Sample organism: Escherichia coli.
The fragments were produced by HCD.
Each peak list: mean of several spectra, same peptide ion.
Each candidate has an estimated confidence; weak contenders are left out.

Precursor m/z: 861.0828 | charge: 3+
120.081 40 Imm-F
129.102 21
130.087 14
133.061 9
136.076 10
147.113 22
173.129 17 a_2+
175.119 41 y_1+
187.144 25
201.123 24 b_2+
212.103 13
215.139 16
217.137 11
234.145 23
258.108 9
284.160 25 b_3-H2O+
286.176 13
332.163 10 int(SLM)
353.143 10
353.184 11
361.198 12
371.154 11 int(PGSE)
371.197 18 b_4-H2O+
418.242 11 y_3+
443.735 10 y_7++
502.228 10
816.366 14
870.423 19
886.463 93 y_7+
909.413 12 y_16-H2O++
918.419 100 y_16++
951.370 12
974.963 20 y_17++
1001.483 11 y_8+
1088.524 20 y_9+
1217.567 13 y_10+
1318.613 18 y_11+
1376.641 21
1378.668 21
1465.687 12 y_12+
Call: LSTSLMLPGSEFTESDPEEIKDR, probability 0.99
Chemical formula: C110H177N27O42S
Calculated monoisotopic mass: 2580.2265 Da